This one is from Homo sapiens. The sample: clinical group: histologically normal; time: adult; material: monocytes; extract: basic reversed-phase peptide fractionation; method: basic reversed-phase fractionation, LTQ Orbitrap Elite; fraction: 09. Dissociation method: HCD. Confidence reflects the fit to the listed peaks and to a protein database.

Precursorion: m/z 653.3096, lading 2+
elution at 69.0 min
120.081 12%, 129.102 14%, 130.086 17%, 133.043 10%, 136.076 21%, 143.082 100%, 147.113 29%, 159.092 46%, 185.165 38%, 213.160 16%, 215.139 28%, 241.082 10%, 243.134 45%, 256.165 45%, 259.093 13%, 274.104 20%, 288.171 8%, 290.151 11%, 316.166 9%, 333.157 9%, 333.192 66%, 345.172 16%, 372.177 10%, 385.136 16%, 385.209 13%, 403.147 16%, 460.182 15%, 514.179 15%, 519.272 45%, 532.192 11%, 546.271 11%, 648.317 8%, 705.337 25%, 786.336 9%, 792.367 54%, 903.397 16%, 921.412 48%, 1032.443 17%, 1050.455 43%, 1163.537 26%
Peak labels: 147.11 = y1 +K | 333.19 = y2 +W | 519.27 = y3 +W | 648.32 = y4 +E | 705.34 = y5 +G | 792.37 = y6 +S | 921.41 = y7 +E | 1050.46 = y8 +E | 1163.54 = y9 +L | 143.08 = b1 +(+43.01)-V | 256.17 = b2 +L | 385.21 = b3 +E | 129.10 = y1-H2O | 130.09 = y1-NH3 | 316.17 = y2-NH3 | 903.40 = y7-H2O | 1032.44 = y8-H2O | 215.14 = int(LE-CO) | 241.08 = int(EE-H2O) | 243.13 = int(LE) | 259.09 = int(EE) | 274.10 = int(ESG) | 372.18 = int(LEE) | 403.15 = int(EESG) | 460.18 = int(SGEW) | 159.09 = immonium W
Ranked matches: {"(+43.01)-VLEESGEWWK": "99%"}
Elemental formula: C60H84N14O19
Error: +0.7 ppm
Intensity explained: 79%
Backbone bonds with an ion: 9 of 9
Protein: Tyrosine-protein kinase HCK (HCK, P08631)
Taxon: Homo sapiens
Observed mass: 1304.605 Da